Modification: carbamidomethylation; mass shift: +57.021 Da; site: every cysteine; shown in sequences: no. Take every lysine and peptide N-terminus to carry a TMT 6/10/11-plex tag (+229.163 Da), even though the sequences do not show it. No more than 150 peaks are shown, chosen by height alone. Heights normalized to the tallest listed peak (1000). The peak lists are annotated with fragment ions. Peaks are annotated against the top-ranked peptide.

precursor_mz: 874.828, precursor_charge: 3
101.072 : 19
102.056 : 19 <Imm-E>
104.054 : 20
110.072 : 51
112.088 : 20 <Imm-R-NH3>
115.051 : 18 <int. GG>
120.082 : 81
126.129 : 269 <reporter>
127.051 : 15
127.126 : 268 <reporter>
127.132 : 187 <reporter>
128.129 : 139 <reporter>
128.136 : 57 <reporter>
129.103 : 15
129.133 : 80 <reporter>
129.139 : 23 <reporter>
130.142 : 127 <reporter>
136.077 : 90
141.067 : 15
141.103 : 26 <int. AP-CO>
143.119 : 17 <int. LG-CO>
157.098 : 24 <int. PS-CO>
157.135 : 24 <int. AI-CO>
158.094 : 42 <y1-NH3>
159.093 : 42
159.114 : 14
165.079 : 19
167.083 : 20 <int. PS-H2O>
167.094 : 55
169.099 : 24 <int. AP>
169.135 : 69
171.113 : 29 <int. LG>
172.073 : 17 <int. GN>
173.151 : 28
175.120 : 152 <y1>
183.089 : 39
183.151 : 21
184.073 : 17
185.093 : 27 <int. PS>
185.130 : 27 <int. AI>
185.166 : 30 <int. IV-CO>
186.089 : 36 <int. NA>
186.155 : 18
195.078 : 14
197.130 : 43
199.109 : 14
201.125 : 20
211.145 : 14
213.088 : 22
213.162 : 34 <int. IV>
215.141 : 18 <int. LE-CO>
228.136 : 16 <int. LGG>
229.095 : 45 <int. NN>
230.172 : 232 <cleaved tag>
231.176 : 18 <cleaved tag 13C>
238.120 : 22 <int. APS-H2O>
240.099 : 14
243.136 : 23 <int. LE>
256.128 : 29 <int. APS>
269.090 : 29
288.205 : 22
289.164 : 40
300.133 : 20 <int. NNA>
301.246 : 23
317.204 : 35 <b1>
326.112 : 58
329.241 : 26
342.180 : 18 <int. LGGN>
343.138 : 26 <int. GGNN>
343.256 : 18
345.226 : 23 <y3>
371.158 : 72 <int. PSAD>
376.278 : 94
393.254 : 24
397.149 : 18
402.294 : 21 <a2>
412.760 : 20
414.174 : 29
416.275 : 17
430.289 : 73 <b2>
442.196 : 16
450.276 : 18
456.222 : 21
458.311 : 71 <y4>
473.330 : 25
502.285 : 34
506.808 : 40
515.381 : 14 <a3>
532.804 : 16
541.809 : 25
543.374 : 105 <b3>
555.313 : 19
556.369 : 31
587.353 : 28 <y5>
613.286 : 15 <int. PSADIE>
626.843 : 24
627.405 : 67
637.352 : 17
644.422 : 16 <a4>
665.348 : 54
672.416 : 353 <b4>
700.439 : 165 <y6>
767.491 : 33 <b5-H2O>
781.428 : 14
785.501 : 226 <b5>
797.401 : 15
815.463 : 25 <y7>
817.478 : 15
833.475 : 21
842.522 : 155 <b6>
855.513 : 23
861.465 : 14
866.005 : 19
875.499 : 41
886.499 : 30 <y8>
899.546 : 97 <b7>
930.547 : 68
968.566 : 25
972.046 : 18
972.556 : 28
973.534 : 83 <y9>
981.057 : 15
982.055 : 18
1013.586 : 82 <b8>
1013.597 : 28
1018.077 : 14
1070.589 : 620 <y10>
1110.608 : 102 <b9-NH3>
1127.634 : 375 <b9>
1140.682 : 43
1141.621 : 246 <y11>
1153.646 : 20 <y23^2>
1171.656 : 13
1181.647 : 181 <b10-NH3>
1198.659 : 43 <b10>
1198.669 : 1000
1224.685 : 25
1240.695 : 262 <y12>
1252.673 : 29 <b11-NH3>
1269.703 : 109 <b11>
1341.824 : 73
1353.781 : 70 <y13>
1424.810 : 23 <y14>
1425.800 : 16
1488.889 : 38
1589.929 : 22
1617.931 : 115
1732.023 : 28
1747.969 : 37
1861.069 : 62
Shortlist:
#1 SILELGGNNAAIVAPSADIELAVR (prob. 0.99)
Modifications: only the fixed ones
Chemical formula: C112[13C]4H197N30[15N]O37
Calculated monoisotopic mass: 2621.4591 Da
Bond coverage: 22 of 23
Taxon: Cupriavidus necator
Observed mass: 2621.462 Da

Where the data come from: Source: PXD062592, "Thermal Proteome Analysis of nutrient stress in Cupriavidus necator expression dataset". In terms of species, the sample is from Cupriavidus necator H16. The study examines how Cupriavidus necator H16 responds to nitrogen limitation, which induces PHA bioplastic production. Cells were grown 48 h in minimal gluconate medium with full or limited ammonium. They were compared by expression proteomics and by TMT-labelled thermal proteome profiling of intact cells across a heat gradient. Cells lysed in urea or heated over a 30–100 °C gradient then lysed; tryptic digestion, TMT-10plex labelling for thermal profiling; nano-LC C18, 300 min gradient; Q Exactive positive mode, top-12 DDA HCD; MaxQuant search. The sample: strain: H16; material: cells. Proteins were digested with trypsin. Measured on Q Exactive. Fragments with a clear isotope pattern were recalculated as singly charged ions.